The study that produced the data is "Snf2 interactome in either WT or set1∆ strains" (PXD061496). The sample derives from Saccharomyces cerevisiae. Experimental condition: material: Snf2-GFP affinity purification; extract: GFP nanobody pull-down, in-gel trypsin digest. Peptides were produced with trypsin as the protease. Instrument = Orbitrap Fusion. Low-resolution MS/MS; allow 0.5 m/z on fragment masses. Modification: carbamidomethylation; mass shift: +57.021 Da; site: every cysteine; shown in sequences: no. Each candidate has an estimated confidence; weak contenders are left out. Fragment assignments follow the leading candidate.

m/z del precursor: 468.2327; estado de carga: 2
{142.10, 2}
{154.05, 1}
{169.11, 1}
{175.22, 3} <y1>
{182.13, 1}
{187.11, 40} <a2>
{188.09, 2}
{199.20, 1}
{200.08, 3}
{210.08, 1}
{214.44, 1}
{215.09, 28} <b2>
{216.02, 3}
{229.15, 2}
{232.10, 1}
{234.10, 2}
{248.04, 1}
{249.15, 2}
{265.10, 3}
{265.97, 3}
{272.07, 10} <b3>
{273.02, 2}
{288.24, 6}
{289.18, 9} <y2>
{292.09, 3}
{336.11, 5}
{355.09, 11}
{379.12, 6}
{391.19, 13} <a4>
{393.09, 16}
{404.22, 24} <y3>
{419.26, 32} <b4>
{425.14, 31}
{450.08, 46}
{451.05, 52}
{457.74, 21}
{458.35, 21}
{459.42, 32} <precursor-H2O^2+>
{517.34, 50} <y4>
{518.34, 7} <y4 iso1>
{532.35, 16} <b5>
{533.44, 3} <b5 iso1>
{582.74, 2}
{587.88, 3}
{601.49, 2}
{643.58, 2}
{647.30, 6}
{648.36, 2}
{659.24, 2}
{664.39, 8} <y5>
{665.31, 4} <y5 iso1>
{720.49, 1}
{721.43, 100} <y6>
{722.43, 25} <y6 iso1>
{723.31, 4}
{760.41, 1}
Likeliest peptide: DVGFLDNR (99%)
Mods: none
Chemical formula: C40H62N12O14
Monoisotopic mass: 934.4508 Da
Protein match: Transcription factor PDR1 (PDR1, P12383)
Protein positions: 562-569
Protein's organism: Saccharomyces cerevisiae
Observed mass: 934.451 Da
Stretches of unproven order: D1-V2